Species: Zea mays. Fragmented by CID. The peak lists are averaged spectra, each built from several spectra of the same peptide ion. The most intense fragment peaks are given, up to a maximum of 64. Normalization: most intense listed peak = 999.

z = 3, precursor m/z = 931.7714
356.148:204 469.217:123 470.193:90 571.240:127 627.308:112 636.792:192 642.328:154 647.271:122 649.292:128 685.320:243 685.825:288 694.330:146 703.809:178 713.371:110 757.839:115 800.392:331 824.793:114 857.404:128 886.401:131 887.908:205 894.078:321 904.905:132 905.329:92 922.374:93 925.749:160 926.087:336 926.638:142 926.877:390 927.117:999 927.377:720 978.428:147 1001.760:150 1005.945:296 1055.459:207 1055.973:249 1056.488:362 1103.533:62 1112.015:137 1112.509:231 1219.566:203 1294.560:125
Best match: NPGSNTLVSDTTTVIC(+57.02)LDDYHSLDR - probable
Monoisotopic mass: 2792.2923 Da | Cleavages seen: 9 of 24
Identified fragments:
356.148,b4
470.193,b5
571.240,b6
627.308,y5
647.271,y10^2
703.809,y11^2
904.905,y15^2
925.749,precursor-H2O^3
926.087,precursor-NH3^3
1005.945,y17^2
1055.459,y18^2
1055.973,y18^2 M+1
1056.488,y18^2 M+2
1103.533,y19-NH3^2
1112.015,y19^2
1112.509,y19^2 M+1
1219.566,y21^2